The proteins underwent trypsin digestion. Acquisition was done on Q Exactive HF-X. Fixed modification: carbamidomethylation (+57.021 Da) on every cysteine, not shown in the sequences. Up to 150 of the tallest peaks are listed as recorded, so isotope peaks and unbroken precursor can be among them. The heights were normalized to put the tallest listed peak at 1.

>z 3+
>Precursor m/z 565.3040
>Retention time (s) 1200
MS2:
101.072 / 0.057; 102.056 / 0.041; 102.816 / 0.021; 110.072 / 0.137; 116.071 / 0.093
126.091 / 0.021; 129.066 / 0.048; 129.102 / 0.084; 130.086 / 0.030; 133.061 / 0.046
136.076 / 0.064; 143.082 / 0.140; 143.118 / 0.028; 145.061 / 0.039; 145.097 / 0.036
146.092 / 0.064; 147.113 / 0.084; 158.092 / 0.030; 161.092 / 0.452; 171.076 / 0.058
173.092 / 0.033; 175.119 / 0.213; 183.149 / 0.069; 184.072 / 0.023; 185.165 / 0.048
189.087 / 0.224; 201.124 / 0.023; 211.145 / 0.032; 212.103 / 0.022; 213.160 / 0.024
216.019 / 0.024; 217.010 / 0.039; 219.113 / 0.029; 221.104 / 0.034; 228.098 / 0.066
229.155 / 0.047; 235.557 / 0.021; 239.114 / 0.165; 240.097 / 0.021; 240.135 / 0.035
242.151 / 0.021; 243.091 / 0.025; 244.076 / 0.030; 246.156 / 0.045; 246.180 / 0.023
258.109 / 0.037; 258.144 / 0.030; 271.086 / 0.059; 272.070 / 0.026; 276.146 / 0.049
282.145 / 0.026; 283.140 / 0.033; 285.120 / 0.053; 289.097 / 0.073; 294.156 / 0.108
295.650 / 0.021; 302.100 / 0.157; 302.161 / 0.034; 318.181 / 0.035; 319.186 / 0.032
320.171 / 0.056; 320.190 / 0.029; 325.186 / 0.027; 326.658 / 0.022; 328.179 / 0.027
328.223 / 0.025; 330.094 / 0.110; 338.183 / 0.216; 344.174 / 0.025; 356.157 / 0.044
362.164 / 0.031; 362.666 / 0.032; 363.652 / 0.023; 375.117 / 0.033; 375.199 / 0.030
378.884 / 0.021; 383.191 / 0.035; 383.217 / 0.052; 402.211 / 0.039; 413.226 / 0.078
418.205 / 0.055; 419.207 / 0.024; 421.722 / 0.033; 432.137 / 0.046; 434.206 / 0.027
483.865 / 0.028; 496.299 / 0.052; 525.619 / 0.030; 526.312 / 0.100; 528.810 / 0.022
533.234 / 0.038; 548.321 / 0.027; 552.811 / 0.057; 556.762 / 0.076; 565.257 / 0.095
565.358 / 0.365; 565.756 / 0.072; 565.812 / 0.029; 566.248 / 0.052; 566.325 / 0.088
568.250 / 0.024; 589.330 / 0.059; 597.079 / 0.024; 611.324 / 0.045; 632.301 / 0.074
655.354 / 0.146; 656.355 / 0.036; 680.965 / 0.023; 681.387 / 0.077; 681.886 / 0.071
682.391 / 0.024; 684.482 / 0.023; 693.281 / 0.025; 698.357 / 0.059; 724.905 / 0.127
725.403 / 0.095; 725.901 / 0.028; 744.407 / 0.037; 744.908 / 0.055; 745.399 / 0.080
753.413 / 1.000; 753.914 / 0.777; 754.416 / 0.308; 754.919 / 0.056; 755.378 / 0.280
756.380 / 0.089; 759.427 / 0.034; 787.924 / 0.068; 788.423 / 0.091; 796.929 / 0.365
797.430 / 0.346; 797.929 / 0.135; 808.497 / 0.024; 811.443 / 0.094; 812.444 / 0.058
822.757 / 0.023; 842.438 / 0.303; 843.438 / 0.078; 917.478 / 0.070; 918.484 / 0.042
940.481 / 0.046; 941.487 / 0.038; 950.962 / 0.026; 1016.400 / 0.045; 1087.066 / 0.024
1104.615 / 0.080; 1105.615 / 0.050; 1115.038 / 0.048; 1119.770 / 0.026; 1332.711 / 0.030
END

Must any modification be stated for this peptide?
No modifications to list.

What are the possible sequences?
TSGSTRPPVGVEITHR
Posterior probability: 99%

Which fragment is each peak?
imm E	102.056
imm H	110.072
int. SG	145.061
y1-NH3+	158.092
a2+	161.092
b2-H2O+	171.076
y1+	175.119
b2+	189.087
int. TH-H2O	221.104
b3-H2O+	228.098
int. TH	239.114
b6++	295.650
y5++	328.179
b7++	344.174
int. GSTR	402.211
y3+	413.226
y4+	526.312
y10++	552.811
y5+	655.354
y5+ iso1	656.355
y12++	681.387
y12++ iso1	681.886
y12++ iso2	682.391
y13++	724.905
y13++ iso1	725.403
y13++ iso2	725.901
y14-H2O++	744.407
y14-H2O++ iso1	744.908
y14++	753.413
y14++ iso1	753.914
y14++ iso2	754.416
y14++ iso3	754.919
y15-H2O++	787.924
y15-NH3++	788.423
y15++	796.929
y15++ iso1	797.430
y15++ iso2	797.929
y7+	811.443
y7+ iso1	812.444
b10+	940.481
b10+ iso1	941.487
y10+	1104.615
y10+ iso1	1105.615

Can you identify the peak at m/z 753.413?
The signal at m/z 753.413 is annotated y14++: the last 14 residues (GSTRPPVGVEITHR), charge 2+.

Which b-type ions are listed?
b2, b6, b7 and b10.